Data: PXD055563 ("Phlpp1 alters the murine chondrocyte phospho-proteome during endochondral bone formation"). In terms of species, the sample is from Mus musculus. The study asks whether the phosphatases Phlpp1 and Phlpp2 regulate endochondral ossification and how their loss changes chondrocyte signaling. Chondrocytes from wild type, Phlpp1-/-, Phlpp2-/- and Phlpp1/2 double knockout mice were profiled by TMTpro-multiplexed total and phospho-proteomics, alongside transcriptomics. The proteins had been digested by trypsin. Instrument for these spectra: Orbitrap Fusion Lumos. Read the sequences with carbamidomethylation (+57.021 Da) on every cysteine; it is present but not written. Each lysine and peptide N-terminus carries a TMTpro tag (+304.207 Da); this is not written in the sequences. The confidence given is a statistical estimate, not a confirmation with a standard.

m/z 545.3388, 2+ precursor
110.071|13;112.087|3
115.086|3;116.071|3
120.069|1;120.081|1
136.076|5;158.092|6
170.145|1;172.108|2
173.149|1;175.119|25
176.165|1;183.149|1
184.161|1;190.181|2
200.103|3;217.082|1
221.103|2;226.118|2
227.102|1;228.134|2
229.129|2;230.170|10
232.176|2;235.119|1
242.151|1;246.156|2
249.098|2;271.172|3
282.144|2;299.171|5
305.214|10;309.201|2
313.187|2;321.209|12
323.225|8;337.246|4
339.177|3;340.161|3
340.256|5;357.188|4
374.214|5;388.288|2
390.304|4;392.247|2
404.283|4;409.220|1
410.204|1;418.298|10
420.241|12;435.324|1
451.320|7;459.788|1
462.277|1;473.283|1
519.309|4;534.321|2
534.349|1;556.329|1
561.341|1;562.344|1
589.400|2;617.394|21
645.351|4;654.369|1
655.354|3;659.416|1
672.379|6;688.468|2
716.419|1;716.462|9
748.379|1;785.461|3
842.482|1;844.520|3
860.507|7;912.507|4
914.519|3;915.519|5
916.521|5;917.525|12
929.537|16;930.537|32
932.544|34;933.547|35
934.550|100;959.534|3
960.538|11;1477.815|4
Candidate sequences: {"LQAVQAR": "95%"}
Modifications: only the fixed ones
Matched intensity: 21%
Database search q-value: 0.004
Source protein: E3 ubiquitin-protein ligase HUWE1 (Huwe1, Q7TMY8)
Location: 274-280
Species: Mus musculus
Order not fixed by the main ion series: Q2-A3
Assignments: y1 = 175.119, y2 = 246.156, y3 = 374.214, y4 = 473.283, y6 = 672.379, b1 = 418.298, b3 = 617.394, b4 = 716.462, b5 = 844.520, y1-NH3 = 158.092, y2-NH3 = 229.129, y3-NH3 = 357.188, y6-NH3 = 655.354, a1 = 390.304, a3 = 589.400, a4 = 688.468, immonium R-NH3 = 112.087, tag ion = 305.214